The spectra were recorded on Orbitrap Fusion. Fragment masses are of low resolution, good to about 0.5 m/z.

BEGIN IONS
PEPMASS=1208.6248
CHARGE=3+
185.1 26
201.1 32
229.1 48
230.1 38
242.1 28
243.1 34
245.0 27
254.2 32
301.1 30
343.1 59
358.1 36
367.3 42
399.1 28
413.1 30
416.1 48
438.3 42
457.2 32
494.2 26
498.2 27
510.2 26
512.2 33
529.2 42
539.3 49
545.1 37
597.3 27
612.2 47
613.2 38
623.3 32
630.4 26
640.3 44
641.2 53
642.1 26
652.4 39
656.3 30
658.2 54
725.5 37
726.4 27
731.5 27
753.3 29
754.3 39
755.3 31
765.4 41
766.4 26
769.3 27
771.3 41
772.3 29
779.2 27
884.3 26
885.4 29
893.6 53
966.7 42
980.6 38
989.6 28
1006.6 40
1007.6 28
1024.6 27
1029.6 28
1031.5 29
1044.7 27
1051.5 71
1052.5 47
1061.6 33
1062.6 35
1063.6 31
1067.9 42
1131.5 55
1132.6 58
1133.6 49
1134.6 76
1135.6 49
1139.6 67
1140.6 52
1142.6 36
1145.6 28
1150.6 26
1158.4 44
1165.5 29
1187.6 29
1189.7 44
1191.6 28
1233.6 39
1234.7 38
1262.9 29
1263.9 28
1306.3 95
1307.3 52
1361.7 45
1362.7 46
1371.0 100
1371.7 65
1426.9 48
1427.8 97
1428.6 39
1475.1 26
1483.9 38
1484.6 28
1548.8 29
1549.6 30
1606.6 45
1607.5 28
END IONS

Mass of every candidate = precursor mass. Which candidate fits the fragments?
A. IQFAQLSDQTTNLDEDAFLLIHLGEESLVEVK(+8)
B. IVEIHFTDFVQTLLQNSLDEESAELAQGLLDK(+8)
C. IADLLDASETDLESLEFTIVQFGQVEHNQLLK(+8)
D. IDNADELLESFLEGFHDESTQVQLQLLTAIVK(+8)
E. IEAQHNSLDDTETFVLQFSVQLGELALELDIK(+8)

Best fit: D

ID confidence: 0.99
Annotation:
201.1,a2
229.1,b2
254.2,y2
343.1,b3
367.3,y3
438.3,y4
529.2,b5
539.3,y5
652.4,y6
658.2,b6
753.3,b7-H2O
765.4,y7
766.4,y7 isotope
771.3,b7
884.3,b8
893.6,y8
989.6,y9-NH3 or y26 3+
1006.6,y9
1007.6,y9 isotope
1067.9,y19 2+
1134.6,y10
1135.6,y10 isotope
1233.6,y11
1234.7,y11 isotope
1262.9,y22 2+
1306.3,y23 2+
1361.7,y12
1362.7,y12 isotope
1371.0,y24 2+
1483.9,y26 2+